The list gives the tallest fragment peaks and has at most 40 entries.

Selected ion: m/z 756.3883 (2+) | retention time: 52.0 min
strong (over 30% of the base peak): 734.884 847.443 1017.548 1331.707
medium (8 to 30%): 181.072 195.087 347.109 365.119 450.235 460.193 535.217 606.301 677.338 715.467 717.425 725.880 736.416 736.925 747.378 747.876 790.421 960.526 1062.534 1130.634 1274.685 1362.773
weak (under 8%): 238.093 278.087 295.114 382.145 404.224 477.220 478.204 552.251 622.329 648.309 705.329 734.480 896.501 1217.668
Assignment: [Carbamyl]-HGGSLGLGLAAMGTAR
P(correct): 0.99
Modified residues: carbamylation on the N-terminus; Cleavages seen: 11 of 15; Source protein: 26S proteasome non-ATPase regulatory subunit 1 (PSMD1, Q99460); Protein positions: 475-490; Measured neutral mass: 1510.762 Da; Order not shown by the fragments: A11-M12, G13-R16
Assigned peaks:
- 181.072: b1
- 238.093: b2
- 295.114: b3
- 382.145: b4
- 404.224: y4
- 477.220: b5-H2O
- 552.251: b6
- 606.301: y6
- 677.338: y7
- 747.378: precursor-H2O^2
- 747.876: precursor-NH3^2
- 790.421: y8
- 847.443: y9
- 960.526: y10
- 1017.548: y11
- 1130.634: y12
- 1217.668: y13
- 1274.685: y14
- 1331.707: y15

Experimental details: Sample species: Homo sapiens. Conditions of this sample: strain: BT-474; material: cultured breast cancer cells; extract: full proteome, hydrophilic strong anion exchange fractionation; fraction: 1. Proteins were digested with trypsin. Fragmentation: HCD.